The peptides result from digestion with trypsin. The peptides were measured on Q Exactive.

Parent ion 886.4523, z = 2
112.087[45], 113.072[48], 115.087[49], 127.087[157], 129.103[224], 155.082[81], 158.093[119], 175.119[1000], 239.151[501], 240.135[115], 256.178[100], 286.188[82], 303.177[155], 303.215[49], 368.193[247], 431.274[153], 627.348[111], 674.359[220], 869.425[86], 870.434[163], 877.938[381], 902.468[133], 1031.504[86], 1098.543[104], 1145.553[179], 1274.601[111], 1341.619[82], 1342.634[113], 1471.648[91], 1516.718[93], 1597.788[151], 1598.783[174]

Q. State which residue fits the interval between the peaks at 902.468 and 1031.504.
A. The gap is 129.036, which matches glutamate (E), residue mass 129.043.

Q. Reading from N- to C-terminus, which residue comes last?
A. That is arginine (R).

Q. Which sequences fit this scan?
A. VRELENEVENEQKR
Est. probability: 0.99

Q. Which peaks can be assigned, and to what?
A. y1 +R (175.12), y2 +K (303.22), y3 +Q (431.27), y5 +NE (674.36), y7 +VE (902.47), y8 +E (1031.50), y9 +N (1145.55), y10 +E (1274.60), y12 +EL (1516.72), b2 +VR (256.18), b5 +ELE (627.35), b7 +NE (870.43), b9 +VE (1098.54), b11 +NE (1341.62), b13 +QK (1597.79), y1-NH3 (158.09), y2-NH3 (286.19), b2-NH3 (239.15), b3-NH3 (368.19), parent-NH3++ (877.94), R-NH3 immonium (112.09), b13 isotope (1598.78)

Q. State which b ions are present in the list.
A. b2, b5, b7, b9, b11 and b13.

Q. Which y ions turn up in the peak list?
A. y1, y2, y3, y5, y7, y8, y9, y10 and y12.